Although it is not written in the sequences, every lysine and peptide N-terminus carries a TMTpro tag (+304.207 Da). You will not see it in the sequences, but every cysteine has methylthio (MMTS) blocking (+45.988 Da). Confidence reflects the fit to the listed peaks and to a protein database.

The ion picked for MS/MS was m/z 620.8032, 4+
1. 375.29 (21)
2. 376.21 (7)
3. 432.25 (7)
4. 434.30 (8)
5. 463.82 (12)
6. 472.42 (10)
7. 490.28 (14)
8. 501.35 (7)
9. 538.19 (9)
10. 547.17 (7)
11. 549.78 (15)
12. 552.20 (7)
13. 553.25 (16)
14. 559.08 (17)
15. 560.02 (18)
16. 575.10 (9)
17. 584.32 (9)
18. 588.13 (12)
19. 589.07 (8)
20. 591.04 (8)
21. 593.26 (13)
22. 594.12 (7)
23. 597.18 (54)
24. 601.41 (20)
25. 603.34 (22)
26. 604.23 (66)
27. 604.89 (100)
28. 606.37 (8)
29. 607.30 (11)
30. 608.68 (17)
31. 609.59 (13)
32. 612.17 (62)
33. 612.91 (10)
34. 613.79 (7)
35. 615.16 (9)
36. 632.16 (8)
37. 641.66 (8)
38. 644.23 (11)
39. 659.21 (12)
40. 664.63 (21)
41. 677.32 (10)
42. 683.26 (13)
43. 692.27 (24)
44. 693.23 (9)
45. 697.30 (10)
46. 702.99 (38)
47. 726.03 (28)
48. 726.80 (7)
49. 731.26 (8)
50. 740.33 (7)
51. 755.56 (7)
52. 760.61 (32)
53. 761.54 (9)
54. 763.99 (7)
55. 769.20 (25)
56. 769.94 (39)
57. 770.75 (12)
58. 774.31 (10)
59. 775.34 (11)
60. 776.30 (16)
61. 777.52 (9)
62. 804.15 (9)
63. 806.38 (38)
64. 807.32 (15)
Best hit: EHFRPTQSYSHNSDDLSR
Estimated confidence: near certain
PTMs: only the fixed ones
Molecular formula: C99[13C]7H159N31[15N]2O36
Precursor error: +1.4 ppm
Intensity explained: 28%
Backbone bonds with an ion: 8 of 17
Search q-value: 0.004
From protein: Unconventional myosin-IXa (MYO9A, B2RTY4)
Organism: Homo sapiens
Neutral mass: 2479.184 Da
Residues whose order the peaks leave open: H2-R4, T6-Y9, S10-H11, S13-D14, L16-R18
Fragment assignments: 375.29 y3, 376.21 y3 13C, 434.30 b1, 490.28 y4, 597.18 y10^2 or b12^3, 692.27 y6, 693.23 y6 13C, 702.99 b15^3, 726.03 b9^2, 755.56 y13^2, 760.61 b10-18^2, 804.15 y14^2, 806.38 y7, 807.32 y7 13C

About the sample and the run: Organism: Homo sapiens. Recorded for this sample: strain: neuroblastoma cell line expressing inducible ALK-BirA*; material: cells; extract: streptavidin pull-down of biotinylated proteins. The proteins were cleaved with trypsin. Mass spectrometer: Orbitrap Fusion Lumos. Fragmentation method: CID. Low-resolution MS/MS; allow 0.5 m/z on fragment masses.